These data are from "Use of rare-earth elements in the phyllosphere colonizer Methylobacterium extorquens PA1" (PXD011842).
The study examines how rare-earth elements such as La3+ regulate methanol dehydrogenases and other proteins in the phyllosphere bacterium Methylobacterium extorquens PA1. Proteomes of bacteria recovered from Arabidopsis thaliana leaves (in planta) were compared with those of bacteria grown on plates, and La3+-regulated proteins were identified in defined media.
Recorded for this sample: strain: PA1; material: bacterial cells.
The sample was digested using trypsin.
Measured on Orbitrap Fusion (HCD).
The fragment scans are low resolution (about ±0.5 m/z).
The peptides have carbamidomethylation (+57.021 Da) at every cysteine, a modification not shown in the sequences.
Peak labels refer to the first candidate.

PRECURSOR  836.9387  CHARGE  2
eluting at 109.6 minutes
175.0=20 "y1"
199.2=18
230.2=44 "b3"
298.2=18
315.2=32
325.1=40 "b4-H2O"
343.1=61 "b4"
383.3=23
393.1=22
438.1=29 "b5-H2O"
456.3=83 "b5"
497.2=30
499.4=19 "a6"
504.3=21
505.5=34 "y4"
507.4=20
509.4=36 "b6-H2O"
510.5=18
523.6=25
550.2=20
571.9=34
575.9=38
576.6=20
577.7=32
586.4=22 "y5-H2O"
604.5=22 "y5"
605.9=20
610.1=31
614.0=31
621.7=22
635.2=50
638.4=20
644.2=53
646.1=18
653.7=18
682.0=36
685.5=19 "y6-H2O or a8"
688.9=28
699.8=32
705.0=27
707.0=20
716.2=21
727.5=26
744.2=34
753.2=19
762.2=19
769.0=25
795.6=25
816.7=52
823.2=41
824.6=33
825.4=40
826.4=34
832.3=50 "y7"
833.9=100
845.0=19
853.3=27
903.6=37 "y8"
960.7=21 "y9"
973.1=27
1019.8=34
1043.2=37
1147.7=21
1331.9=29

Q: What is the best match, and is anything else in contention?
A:
* SAALLAGEGAEVVLCGR - 99%